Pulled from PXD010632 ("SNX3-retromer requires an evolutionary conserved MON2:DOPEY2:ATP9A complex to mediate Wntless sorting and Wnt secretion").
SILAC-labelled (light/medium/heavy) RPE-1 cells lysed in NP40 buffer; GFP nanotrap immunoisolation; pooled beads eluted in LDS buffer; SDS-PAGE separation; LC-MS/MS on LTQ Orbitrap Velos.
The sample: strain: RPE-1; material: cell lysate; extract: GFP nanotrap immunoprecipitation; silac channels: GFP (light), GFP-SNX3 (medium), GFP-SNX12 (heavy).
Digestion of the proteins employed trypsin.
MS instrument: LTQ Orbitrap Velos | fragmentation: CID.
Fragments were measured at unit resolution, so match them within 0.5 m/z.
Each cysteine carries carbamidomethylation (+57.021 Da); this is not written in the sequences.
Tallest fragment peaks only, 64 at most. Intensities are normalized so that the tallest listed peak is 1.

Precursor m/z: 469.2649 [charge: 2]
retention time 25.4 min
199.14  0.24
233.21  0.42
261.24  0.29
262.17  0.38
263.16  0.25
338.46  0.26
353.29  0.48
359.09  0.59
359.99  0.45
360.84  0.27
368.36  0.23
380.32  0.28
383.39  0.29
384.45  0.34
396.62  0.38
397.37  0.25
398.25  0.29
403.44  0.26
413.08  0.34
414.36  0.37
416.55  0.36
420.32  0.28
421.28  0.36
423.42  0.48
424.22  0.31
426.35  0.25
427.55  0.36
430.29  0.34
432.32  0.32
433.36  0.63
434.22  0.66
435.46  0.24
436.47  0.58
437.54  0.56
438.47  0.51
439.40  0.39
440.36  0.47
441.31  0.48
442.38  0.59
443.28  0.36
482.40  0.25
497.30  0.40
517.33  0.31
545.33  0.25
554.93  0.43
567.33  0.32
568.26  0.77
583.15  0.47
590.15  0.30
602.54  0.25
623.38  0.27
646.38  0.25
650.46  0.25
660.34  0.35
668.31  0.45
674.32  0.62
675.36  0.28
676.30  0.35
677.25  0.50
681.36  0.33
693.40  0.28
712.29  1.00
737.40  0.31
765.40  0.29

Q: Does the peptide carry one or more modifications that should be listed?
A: Yes. Modification list: a heavy SILAC label on K8.

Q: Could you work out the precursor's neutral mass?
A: Taking the proton mass 1.00728 off the m/z and then multiplying by 2 gives 936.515 Da.

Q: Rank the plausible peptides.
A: QQIANLDK[Label:13C(6)15N(2)], confident, 98%

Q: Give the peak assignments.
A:
383.39 → y3
441.31 → b4
497.30 → y4
568.26 → y5
650.46 → b6-18
668.31 → b6
681.36 → y6
765.40 → b7-18

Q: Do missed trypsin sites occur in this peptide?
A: It has none.

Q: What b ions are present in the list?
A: b4 and b6.